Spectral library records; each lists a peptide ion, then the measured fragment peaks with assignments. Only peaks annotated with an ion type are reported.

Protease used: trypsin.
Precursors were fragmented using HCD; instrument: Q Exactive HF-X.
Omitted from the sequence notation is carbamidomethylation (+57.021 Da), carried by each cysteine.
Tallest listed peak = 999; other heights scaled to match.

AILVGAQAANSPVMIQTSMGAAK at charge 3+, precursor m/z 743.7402
101.073/251 (immonium Q)
104.055/292 (immonium M)
129.104/413 (y1-H2O)
147.115/218 (y1)
157.136/394 (a2)
185.131/650 (b2)
201.126/130 (y2-NH3)
218.153/150 (y2)
228.137/295 (internal-VGA)
270.186/176 (internal-LVG)
272.164/999 (y3-NH3)
298.217/619 (b3)
346.212/178 (y4)
397.289/132 (b4)
477.256/123 (y5)
564.289/261 (y6)
665.337/450 (y7)
776.374/216 (y8-NH3)
793.398/432 (y8)
906.482/350 (y9)
996.562/178 (b11)
1037.525/384 (y10)
1233.652/263 (y12)
Match probability: 99%